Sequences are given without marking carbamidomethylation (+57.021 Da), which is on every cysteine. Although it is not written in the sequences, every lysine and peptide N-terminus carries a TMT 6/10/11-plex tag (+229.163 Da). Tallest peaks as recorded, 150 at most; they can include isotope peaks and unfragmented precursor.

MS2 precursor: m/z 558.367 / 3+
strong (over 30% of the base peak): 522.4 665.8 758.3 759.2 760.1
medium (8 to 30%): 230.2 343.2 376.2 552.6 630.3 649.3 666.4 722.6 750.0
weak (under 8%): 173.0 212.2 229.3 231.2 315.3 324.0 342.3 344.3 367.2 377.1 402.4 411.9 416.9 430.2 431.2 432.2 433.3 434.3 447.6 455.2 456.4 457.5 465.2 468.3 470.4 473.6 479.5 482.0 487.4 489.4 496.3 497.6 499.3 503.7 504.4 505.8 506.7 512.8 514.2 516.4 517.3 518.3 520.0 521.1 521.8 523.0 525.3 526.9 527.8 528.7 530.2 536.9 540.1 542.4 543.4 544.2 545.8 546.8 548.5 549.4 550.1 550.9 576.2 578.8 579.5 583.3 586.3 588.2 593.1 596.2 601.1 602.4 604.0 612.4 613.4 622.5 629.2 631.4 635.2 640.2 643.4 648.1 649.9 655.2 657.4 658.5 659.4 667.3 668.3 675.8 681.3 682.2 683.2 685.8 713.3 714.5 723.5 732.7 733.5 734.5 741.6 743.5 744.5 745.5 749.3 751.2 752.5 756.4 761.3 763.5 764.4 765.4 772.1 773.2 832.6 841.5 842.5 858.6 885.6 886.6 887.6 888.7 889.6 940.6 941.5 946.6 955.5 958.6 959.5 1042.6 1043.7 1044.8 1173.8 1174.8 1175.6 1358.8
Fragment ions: y1 376.2 | y2 733.5 | y2(2+) 367.2 | y3(2+) 416.9 | y5 1043.7 | y5(2+) 522.4 | y7(2+) 622.5 | y8(2+) 665.8 | b1 343.2 | b2 430.2 | b3 517.3 | b4 630.3 | b6 841.5 | b7 940.6 | b8(2+) 649.3 | b4-H2O 612.4 | a1 315.3 | p-H2O(3+) 552.6 | y1 iso1 377.1 | b3 iso1 518.3 | b4-H2O iso1 613.4 | b4 iso1 631.4 | y2 iso1 734.5 | b6 iso1 842.5 | b7 iso1 941.5 | y5 iso1 1044.8
Candidate: ISSLPNVKK (99%)
Modifications: only the fixed ones
Monoisotopic mass: 1672.0856 Da
Explained intensity: 29%
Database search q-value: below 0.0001
Order not fixed by the main ion series: P5-N6

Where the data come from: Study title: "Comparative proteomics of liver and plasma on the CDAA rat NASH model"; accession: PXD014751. Material from Rattus norvegicus was analysed. Sample details: strain: Han Wistar (RjHan:WI); time: 12 weeks on diet; diet: CDAA and CSAA animals mixed in one TMT plex. The peptides come from proteins digested with trypsin. These are CID spectra acquired on Orbitrap Fusion Lumos. Fragment tolerance: 0.5 m/z.